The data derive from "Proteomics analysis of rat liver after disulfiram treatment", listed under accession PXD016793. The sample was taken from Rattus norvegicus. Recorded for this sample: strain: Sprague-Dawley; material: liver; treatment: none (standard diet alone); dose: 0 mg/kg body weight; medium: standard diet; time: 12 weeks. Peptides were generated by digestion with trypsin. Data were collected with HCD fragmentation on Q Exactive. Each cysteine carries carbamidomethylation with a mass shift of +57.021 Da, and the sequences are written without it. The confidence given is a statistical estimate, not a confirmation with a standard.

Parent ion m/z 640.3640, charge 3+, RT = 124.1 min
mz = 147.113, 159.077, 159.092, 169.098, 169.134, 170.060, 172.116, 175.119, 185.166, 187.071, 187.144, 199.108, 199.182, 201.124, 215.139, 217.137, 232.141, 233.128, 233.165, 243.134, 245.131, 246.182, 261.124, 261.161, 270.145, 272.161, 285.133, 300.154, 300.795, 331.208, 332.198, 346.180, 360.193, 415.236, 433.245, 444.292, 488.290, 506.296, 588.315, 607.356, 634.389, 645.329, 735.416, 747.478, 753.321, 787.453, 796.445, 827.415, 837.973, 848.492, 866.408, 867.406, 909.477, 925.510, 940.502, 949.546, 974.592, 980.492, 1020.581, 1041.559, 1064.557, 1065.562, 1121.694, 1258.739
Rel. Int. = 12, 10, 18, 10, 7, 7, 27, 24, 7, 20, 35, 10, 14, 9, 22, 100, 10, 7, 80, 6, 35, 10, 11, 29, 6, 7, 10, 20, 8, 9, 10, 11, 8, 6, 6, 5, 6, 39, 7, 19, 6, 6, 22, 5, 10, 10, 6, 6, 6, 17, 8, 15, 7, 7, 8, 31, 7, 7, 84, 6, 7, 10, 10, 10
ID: MLTPAFHFNILKPYVK
Confidence in the match: 0.90
PTMs: none | Chemical formula: C94H143N21O20S | Theoretical neutral mass: 1918.0539 Da | Precursor mass error: +8.5 ppm | Intensity explained: 27% | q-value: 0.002 | Order not shown by the fragments: M1-L2, P4-F6, H7-F8, N9-I10, P13-Y14
Annotated peaks: a2 217.137 | y4 506.296 | b2 245.131 | y1 147.113 | b3 346.180 | y2 246.182 | y13++ 787.453 | y10 1258.739 | internal PYV 360.193 | y8 974.592 | y4-H2O 488.290 | y5 634.389 | internal TPA 270.145 | y14++ 837.973 | y6 747.478